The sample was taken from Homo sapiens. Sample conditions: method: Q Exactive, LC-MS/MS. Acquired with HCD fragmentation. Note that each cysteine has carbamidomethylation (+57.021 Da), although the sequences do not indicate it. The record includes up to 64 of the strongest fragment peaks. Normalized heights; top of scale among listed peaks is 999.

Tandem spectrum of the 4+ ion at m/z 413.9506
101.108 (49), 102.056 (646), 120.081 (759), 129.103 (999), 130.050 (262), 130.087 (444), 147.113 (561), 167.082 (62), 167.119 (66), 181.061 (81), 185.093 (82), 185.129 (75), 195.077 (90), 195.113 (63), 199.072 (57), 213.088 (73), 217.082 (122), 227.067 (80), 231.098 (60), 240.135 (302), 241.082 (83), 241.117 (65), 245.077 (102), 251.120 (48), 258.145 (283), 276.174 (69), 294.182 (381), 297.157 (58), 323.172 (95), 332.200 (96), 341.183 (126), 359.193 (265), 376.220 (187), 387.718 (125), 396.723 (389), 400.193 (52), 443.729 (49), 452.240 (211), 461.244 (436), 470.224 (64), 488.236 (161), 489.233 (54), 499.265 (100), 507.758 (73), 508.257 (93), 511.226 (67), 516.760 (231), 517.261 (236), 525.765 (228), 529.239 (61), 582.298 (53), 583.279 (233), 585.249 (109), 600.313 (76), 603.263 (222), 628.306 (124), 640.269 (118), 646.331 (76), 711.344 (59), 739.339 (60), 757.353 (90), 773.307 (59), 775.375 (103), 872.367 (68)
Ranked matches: {"KETEDEEERNVFK": "99%"}
Modifications: none
Molecular formula: C69H109N19O28
Intensity explained: 78%
Protein: Translational activator of cytochrome c oxidase 1 (TACO1, Q9BSH4)
Residues: 219-231
Organism: Homo sapiens
Neutral mass: 1651.773 Da
Peak annotations:
101.11	a1
102.06	imm. E
120.08	imm. F
129.10	y1-H2O
130.09	y1-NH3
147.11	y1
213.09	int ET-H2O
217.08	int ED-CO
227.07	int ED-H2O
231.10	int ET
240.14	b2-H2O
241.12	b2-NH3
245.08	int ED
258.15	b2
276.17	y2-H2O
294.18	y2
332.20	y5++
341.18	b3-H2O
359.19	b3
376.22	y3-NH3
387.72	y6-H2O++
396.72	y6++
400.19	int ERN
452.24	y7-H2O++
461.24	y7++
470.22	b4-H2O
488.24	b4
499.27	int ERNV
516.76	y8-H2O++
517.26	y8-H2O++ M+1
525.77	y8++
529.24	int EERN
583.28	y9++
585.25	b5-H2O
603.26	b5